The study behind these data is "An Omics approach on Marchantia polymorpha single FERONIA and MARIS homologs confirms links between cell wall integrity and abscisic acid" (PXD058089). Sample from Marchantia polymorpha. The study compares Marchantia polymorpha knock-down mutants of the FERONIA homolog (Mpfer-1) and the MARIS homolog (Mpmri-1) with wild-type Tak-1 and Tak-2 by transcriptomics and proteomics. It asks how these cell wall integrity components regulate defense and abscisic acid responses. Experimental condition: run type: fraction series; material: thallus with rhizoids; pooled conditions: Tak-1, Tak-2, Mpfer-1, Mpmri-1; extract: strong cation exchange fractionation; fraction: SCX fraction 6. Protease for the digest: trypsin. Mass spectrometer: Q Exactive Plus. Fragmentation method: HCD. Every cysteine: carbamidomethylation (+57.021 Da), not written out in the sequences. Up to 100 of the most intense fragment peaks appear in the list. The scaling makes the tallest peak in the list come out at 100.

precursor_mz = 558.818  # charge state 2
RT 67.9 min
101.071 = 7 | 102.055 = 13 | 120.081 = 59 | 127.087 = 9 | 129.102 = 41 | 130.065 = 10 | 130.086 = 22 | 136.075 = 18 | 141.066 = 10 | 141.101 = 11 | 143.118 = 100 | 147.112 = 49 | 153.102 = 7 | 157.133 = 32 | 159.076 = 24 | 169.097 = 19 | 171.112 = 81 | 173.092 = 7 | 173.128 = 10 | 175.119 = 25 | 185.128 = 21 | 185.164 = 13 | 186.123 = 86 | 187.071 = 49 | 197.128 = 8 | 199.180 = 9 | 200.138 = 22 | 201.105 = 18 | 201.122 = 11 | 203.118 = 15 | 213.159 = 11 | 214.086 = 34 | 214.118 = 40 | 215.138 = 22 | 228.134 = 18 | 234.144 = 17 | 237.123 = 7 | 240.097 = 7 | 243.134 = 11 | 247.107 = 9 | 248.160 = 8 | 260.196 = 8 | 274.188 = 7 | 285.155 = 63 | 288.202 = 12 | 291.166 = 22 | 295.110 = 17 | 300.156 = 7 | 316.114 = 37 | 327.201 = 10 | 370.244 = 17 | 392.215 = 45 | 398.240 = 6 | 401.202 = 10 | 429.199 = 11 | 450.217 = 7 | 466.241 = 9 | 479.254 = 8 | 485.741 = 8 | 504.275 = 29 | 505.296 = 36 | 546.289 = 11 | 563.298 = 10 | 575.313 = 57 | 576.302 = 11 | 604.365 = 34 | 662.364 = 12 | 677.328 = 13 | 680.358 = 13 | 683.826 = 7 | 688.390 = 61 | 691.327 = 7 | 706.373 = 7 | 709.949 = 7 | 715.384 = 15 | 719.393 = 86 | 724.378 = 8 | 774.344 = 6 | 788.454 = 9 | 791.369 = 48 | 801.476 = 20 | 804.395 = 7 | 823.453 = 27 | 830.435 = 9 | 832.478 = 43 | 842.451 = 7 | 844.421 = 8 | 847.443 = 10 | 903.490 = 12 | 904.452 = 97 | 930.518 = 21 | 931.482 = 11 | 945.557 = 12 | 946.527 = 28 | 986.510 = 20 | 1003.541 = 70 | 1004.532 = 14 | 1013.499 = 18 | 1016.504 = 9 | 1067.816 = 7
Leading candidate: LGNLDVLTGSK, almost certain, 99%
Modified residues: none; Molecular formula: C48H85N13O17; Theoretical neutral mass: 1115.6186 Da; Intensity explained: 35%; Cleavages seen: 10 of 10; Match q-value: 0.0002; Neutral mass: 1115.621 Da
Explained peaks:
- y1-H2O, 129.102
- y1-NH3, 130.086
- a2, 143.118
- y1, 147.112
- b2-H2O, 153.102
- b2, 171.112
- y2, 234.144
- b3, 285.155
- y3, 291.166
- a4, 370.244
- y4, 392.215
- b4, 398.240
- y5, 505.296
- y6, 604.365
- y7, 719.393
- y8, 832.478
- y9, 946.527
- y10-NH3, 986.510
- y10, 1003.541
Likely interfering peptide: NVLNMEELR, 2+, precursor 559.29. Ions: y1 175.119, b2 214.118, y2 288.202, b3 327.201, y4 546.289, y5 677.328, y6 791.369, y7 904.452